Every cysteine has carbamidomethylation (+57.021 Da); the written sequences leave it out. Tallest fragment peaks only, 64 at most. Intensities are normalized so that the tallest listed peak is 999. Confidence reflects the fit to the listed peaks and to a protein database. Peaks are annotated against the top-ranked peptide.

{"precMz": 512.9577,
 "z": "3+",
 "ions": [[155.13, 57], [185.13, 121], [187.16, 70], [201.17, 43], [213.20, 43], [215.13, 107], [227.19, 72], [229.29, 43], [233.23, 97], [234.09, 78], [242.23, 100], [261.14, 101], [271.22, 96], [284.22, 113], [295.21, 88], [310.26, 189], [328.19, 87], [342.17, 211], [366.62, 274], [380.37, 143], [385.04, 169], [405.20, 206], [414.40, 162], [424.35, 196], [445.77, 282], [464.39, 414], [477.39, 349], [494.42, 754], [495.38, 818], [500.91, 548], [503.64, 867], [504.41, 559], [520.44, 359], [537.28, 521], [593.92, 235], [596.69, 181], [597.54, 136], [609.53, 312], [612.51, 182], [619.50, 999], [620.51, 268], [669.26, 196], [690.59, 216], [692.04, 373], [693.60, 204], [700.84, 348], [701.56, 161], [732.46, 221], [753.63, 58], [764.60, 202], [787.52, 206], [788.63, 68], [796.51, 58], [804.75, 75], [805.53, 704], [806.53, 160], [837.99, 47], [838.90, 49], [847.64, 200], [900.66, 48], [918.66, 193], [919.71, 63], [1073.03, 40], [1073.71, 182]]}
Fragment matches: y5 = 619.50; b7 = 805.53; y9^2+ = 537.28; b4 = 464.39; b12^2+ = 692.04; y4 = 520.44; y12^2+ = 700.84; y5 isotope = 620.51; y10^2+ = 593.92; y6 = 732.46; b6 = 690.59; b7-18 = 787.52; y7 = 847.64; y7^2+ = 424.35; b8 = 918.66; y5^2+ = 310.26; y9 = 1073.71; b7 isotope = 806.53; b7-18 isotope = 788.63; b8 isotope = 919.71; y1 = 155.13; b8-18 = 900.66
Rank 1: K(+8)DVLPEDIVDIHK(+8)
Certainty: 0.99
Mods: a heavy SILAC label on K1 and a heavy SILAC label on K13
Chemical formula: C56[13C]12H113N13[15N]4O22
Calculated mass: 1535.8530 Da
Intensity explained: 42%
Backbone bonds with an ion: 8 of 12
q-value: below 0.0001
Protein match: Sigma factor sigB regulation protein (rsbU, A0A0H3KE27)
Protein positions: 38-50
Organism: Staphylococcus aureus
Measured neutral mass: 1535.851 Da
Order taken from the database: D2-V3, P5-E6, D10-H12

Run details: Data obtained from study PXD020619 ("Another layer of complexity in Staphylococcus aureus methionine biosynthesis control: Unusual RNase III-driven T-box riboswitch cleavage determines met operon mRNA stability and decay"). organism=Staphylococcus aureus subsp. aureus str. Newman. The sample: strain: Newman; material: cells; medium: chemically defined medium without methionine; treatment: methionine addition after methionine deprivation; dose: 10 mM methionine. enzyme=trypsin. MS2 resolution: low (0.5 m/z tolerance).